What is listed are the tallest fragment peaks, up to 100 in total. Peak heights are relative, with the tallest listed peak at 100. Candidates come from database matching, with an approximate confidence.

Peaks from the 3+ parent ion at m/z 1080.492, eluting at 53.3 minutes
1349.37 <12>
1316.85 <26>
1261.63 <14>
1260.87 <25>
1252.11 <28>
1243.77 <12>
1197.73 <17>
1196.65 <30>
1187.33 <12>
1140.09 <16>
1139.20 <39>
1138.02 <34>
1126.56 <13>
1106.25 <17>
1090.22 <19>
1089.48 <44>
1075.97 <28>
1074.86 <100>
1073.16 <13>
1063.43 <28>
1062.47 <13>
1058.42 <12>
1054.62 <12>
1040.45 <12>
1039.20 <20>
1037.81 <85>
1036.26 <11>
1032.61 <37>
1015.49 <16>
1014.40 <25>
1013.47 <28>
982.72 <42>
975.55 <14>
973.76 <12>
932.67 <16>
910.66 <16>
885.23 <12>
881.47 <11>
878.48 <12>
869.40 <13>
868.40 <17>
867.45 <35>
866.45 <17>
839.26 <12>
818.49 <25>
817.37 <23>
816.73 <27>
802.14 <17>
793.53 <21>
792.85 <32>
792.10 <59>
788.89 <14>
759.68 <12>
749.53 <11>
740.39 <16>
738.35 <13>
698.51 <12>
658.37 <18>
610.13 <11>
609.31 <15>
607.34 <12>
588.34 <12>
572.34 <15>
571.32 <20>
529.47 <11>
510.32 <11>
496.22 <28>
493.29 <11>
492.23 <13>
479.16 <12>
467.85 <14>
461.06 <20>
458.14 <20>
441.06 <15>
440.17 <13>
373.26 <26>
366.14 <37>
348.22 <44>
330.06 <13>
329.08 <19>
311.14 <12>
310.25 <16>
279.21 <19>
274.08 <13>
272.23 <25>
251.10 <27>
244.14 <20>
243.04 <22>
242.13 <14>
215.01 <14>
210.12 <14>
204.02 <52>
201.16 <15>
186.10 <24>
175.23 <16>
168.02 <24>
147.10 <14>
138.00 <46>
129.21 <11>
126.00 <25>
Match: DYSLQIQNVDVTDDGPYTC(cam)SVQTQ(deam)HTPR picked at isotope +1
Certainty: 0.65
Not ruled out: DYSLQIQNVDVTDDGPYTC(cam)SVQ(deam)TQHTPR picked at isotope +1 - 0.05; another sequence or form - 0.30
Precursor neutral mass: 3238.454 Da (M+1 peak)
Peaks accounted for (top candidate): 175.23 -> y1, 251.10 -> a2, 272.23 -> y2, 279.21 -> b2, 366.14 -> b3, 373.26 -> y3, 479.16 -> b4, 492.23 -> y4-H2O, 510.32 -> y4, 607.34 -> b5, 740.39 -> y6, 982.72 -> y17++, 1054.62 -> y9, 1089.48 -> y19++, 1139.20 -> y20++, 1316.85 -> y23++

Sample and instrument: In terms of species, the sample is from Homo sapiens. Sample details: material: cerebrospinal fluid; clinical group: non-pregnant. Protease: trypsin. MS/MS on Orbitrap Fusion Lumos, fragmentation by HCD. Fragments were measured at unit resolution, so match them within 0.5 m/z.